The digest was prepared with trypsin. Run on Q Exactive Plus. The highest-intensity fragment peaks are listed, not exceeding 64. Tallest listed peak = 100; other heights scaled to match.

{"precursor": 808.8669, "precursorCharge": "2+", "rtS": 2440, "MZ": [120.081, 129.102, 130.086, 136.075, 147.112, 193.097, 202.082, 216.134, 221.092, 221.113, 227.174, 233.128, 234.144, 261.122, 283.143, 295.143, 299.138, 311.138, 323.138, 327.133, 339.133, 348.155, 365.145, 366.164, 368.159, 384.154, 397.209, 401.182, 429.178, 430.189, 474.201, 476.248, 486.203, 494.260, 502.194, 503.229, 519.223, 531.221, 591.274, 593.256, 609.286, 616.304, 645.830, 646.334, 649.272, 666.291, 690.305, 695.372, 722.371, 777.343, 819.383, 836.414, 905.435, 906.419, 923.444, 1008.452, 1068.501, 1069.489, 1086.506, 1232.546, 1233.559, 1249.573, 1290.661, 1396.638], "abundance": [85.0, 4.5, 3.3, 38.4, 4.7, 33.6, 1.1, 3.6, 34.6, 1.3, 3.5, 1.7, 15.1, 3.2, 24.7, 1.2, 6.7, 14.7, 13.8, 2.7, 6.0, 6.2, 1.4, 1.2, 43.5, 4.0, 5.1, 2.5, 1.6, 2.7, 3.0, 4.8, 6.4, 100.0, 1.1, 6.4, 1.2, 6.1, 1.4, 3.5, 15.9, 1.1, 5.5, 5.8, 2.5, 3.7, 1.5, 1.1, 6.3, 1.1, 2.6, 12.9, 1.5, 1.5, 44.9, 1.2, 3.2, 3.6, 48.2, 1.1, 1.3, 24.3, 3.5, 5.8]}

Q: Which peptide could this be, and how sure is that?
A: GYFYYSNLDPYSK
P(correct): 99%

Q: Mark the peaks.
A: y4 at 494.260 | imm. F at 120.081 | y9 at 1086.506 | y8 at 923.444 | b3 at 368.159 | imm. Y at 136.075 | b2 at 221.092 | a2 at 193.097 | internal YF-CO at 283.143 | y10 at 1249.573 | y5 at 609.286 | y2 at 234.144 | internal YF at 311.138 | y7 at 836.414 | internal YY-CO at 299.138 | a4 at 503.229 | y6 at 722.371 | internal PYS at 348.155 | b4 at 531.221 | y11 at 1396.638 | y3 at 397.209 | y4-H2O at 476.248 | y1 at 147.112 | y1-H2O at 129.102 | y9-NH3 at 1069.489 | y2-H2O at 216.134 | y1-NH3 at 130.086 | internal PY at 261.122 | y9-H2O at 1068.501 | internal YFY at 474.201 | internal YY at 327.133 | internal SNLD at 430.189 | y7-NH3 at 819.383 | internal PY-CO at 233.128 | y11-NH3 2+ at 690.305 | y8-NH3 at 906.419 | y8-H2O at 905.435 | internal YSN at 365.145 | y5-H2O at 591.274 | y10-NH3 isotope at 1233.559 | b8 at 1008.452 | y10-NH3 at 1232.546 | internal SN at 202.082

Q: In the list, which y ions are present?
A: y1, y2, y3, y4, y5, y6, y7, y8, y9, y10 and y11.

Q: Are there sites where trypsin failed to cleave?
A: Count: 0.

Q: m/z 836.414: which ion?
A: You are looking at y7 at m/z 836.414, which corresponds to the last 7 residues (NLDPYSK), charge 1+.